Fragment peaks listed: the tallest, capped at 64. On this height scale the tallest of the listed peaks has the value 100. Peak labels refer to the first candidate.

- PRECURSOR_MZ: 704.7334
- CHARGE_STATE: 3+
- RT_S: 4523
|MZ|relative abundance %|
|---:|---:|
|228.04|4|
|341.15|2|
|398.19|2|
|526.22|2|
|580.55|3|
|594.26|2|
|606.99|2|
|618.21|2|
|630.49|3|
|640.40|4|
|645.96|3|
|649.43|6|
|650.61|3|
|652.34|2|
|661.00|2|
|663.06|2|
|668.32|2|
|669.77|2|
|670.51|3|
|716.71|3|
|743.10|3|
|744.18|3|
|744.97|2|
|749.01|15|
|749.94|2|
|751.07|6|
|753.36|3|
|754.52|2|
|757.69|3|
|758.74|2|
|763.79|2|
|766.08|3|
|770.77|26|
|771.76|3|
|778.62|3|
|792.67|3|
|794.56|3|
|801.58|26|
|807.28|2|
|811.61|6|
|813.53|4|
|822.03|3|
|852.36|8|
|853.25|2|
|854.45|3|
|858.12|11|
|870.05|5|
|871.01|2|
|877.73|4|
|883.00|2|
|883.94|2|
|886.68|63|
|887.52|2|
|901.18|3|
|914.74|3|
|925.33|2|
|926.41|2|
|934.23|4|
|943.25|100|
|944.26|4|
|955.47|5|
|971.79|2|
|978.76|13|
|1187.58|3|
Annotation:
526.22 → y4
640.40 → y5
753.36 → y6
854.45 → y7
955.47 → y8
1187.58 → y10
751.07 → y13++
801.58 → y14++
858.12 → y15++
886.68 → y16++
943.25 → y17++
978.76 → y18++
228.04 → b2
341.15 → b3
398.19 → b4
Rank 1: (cam)-VALGITTVLTMTTINTHLR
Conf.: 80%

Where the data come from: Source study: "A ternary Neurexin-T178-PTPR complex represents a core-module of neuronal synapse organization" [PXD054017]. Species in the dataset: Mus musculus and Rattus norvegicus. Experimental condition: material: brain membrane fraction; treatment: affinity purification with anti-GBRA1; method: Orbitrap Elite, CID top10. Proteolysis was carried out with trypsin. The fragment scans are low resolution (about ±0.5 m/z).